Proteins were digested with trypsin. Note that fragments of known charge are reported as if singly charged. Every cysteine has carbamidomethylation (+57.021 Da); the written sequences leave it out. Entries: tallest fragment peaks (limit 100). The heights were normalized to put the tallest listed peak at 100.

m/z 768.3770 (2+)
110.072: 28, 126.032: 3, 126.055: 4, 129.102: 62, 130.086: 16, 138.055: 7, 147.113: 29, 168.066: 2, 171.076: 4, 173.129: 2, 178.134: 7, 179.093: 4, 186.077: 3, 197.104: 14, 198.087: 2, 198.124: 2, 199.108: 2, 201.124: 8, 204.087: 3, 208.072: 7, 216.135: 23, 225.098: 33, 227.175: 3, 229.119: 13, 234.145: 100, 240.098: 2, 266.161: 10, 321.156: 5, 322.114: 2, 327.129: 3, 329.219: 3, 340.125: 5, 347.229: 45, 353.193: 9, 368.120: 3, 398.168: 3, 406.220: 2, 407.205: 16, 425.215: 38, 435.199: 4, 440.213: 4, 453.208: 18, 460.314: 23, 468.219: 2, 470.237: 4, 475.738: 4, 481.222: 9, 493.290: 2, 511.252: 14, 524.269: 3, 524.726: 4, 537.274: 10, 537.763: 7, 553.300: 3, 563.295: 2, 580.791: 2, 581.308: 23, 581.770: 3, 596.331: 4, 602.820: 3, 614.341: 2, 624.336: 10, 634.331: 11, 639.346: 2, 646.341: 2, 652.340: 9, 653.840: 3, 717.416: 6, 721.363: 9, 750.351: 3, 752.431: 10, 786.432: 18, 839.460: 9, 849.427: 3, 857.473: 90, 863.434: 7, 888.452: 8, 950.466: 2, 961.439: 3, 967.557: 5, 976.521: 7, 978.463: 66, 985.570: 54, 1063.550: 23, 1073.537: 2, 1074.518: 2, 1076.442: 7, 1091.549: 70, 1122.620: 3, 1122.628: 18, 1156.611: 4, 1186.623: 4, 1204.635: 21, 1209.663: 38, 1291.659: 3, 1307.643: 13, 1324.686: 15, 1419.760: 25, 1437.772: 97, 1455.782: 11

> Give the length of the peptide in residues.
Peptide length = 13 residues.

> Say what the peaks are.
147.113 -> y1 | 234.145 -> y2 | 347.229 -> y3 | 460.314 -> y4 | 717.416 -> y6 | 1307.643 -> y11 | 229.119 -> b2 | 453.208 -> b4 | 581.308 -> b5 | 652.340 -> b6 | 1076.442 -> b9 | 129.102 -> y1-H2O | 130.086 -> y1-NH3 | 216.135 -> y2-H2O | 329.219 -> y3-H2O | 786.432 -> y7-H3PO4 | 857.473 -> y8-H3PO4 | 985.570 -> y9-H3PO4 | 493.290 -> y9-H3PO4²⁺ | 1122.628 -> y10-H3PO4 | 1209.663 -> y11-H3PO4 | 1324.686 -> y12-H3PO4 | 435.199 -> b4-H2O | 563.295 -> b5-H2O | 634.331 -> b6-H2O | 721.363 -> b7-H3PO4 | 849.427 -> b8-H3PO4 | 425.215 -> b8-H3PO4²⁺ | 978.463 -> b9-H3PO4 | 1091.549 -> b10-H3PO4 | 1204.635 -> b11-H3PO4 | 602.820 -> b11-H3PO4²⁺ | 1291.659 -> b12-H3PO4 | 646.341 -> b12-H3PO4²⁺ | 201.124 -> a2 | 197.104 -> int SH-CO | 225.098 -> int SH | 227.175 -> int LL | 266.161 -> int HK | 322.114 -> int DSH-H2O | 340.125 -> int DSH | 353.193 -> int SHK | 468.219 -> int DSHK | 110.072 -> imm. H

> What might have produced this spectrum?
IDSHKAS(ph)QELLSK - confident

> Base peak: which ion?
That peak, m/z 234.145, is y2: the last 2 residues (SK), charge 1+.

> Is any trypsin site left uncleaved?
The count is 1, after K5.